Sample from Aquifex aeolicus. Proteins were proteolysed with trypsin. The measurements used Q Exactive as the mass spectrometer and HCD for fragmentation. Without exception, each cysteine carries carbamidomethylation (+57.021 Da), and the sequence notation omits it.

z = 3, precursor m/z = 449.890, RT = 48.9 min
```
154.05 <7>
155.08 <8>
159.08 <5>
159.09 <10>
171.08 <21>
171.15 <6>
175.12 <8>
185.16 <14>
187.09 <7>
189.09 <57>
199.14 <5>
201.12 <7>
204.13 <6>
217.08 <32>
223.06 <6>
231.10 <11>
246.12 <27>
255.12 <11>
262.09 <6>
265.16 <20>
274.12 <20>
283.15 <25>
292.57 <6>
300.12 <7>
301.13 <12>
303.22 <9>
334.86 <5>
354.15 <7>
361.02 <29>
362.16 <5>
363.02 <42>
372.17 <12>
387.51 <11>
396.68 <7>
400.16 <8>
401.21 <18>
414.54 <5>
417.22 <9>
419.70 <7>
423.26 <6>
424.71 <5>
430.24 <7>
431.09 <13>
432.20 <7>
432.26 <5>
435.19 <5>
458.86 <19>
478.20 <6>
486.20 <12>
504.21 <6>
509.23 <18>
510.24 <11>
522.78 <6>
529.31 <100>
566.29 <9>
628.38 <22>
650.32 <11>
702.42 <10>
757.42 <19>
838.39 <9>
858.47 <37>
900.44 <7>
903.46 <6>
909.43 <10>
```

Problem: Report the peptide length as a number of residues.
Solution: 11 residues long.

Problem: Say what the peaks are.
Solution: 303.22 is y2 | 432.26 is y3 | 529.31 is y4 | 265.16 is y4^2+ | 628.38 is y5 | 757.42 is y6 | 858.47 is y7 | 522.78 is y8^2+ | 566.29 is y9^2+ | 217.08 is b2 | 189.09 is a2 | 504.21 is int ESWT | 159.09 is immonium W

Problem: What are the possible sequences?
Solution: SESWTEVPERK (confident)

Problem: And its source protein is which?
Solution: SCP2 domain-containing protein (aq_026, O66445), residues 46 to 56.

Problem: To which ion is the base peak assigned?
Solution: It is y4 at m/z 529.31: the last 4 residues (PERK), charge 1+.

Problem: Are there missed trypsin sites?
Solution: Yes, 1; the enzyme did not cut after R10.